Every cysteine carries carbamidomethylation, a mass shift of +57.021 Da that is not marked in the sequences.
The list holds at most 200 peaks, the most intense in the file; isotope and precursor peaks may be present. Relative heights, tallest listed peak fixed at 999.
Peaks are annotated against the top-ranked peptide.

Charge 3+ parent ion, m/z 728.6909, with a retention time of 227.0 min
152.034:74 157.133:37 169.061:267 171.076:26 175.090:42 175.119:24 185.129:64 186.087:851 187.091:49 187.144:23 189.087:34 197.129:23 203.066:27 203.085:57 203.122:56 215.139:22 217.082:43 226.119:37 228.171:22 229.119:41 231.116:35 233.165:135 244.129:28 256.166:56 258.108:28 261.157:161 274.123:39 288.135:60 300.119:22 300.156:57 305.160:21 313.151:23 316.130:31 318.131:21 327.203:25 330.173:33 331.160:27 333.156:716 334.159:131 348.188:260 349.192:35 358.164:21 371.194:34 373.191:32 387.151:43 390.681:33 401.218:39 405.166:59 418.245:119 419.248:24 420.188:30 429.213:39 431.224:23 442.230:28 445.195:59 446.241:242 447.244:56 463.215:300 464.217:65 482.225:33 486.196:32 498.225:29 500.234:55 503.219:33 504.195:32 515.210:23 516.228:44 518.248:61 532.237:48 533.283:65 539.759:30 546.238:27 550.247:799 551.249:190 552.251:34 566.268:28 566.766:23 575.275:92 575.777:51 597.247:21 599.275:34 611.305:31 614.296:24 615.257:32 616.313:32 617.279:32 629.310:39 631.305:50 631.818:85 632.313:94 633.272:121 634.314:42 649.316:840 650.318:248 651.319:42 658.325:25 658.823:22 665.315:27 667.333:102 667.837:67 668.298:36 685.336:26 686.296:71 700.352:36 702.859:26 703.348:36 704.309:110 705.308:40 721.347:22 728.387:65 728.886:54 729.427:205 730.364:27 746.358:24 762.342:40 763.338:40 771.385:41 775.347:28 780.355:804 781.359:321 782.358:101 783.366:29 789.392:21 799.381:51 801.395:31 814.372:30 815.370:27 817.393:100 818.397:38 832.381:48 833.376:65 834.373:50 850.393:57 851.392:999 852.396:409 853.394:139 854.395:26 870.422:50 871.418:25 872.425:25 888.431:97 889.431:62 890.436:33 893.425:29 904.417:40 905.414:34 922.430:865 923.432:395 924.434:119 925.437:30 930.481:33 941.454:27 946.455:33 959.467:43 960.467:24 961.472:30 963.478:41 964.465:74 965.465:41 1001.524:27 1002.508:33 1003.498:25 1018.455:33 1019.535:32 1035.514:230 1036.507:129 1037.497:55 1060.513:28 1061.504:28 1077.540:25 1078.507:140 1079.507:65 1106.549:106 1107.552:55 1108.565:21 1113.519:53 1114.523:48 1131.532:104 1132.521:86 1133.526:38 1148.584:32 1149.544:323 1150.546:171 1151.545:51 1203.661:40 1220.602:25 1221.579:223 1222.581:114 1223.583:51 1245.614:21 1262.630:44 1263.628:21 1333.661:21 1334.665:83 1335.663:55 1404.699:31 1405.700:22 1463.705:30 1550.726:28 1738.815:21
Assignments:
ion	m/z
y2 +NK	261.157
y3 +S	348.188
y4 +D	463.215
y5 +S	550.247
y6 +V	649.316
y7 +M	780.355
y7 2+	390.681
y8 +A	851.392
y9 +A	922.430
y10 +L	1035.514
y11 +A	1106.549
y12 +D	1221.579
y13 +I	1334.665
y14 +E	1463.705
y15 +S	1550.726
y17 +ST	1738.815
b2 +GQ	186.087
b3 +F	333.156
b4 +I	446.241
b6 +ST	634.314
b7 +S	721.347
b8 +E	850.393
b9 +I	963.478
b10 +D	1078.507
b11 +A	1149.544
b12 +L	1262.630
b13 +A	1333.661
b14 +A	1404.699
y2-NH3	244.129
y3-NH3	331.160
y5-H2O	532.237
y6-H2O	631.305
y7-H2O	762.342
y9-H2O	904.417
y16-H2O 2+	817.393
b2-NH3	169.061
b3-NH3	316.130
b4-NH3	429.213
b6-H2O	616.313
b7-H2O	703.348
b8-H2O	832.381
b8-NH3	833.376
b9-NH3	946.455
b11-H2O	1131.532
b11-NH3	1132.521
a3	305.160
a4	418.245
internal AL-CO	157.133
internal ST-H2O	171.076
internal AM-CO	175.090
internal AL	185.129
internal ST	189.087
internal SD	203.066
internal AM	203.085
internal MV-CO	203.122
internal SE	217.082
internal ID	229.119
internal MV	231.116
internal ALA	256.166
internal AAM	274.123
internal TSE-H2O	300.119
internal IDA	300.156
internal TSE	318.131
internal ALAA	327.203
internal DALA	371.194
internal AAMV	373.191
internal SEID	445.195
b2 13C	187.091
b3 13C	334.159
y3 13C	349.192
a4 13C	419.248
b4 13C	447.244
y4 13C	464.217
y5 13C	551.249
y5 13C2	552.251
y6 13C	650.318
y6 13C2	651.319
y7 13C	781.359
y7 13C2	782.358
y7 13C3	783.366
b8-NH3 13C	834.373
y8 13C	852.396
y8 13C2	853.394
y8 13C3	854.395
y9-H2O 13C	905.414
y9 13C	923.432
y9 13C2	924.434
y9 13C3	925.437
b10 13C	1079.507
y11 13C	1107.552
y11 13C2	1108.565
b11-NH3 13C	1133.526
b11 13C	1150.546
b11 13C2	1151.545
y12 13C	1222.581
y12 13C2	1223.583
b12 13C	1263.628
y13 13C	1335.663
b14 13C	1405.700
Interpretation: GQFISTSEIDALAAMVSDSNK
Confidence: near certain, 99%
Next best: none in contention
Mods: none; Share of listed intensity explained: 75%; Cleavages seen: 17 of 20; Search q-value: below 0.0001; Neutral mass: 2183.051 Da; Stretches of unproven order: G1-Q2, S5-T6, N20-K21

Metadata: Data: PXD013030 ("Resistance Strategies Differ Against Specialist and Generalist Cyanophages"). Conditions of this sample: organism: Synechococcus; treatment: cyanophage infection. Digestion protease: trypsin. Note that the data were acquired on Q Exactive with HCD fragmentation.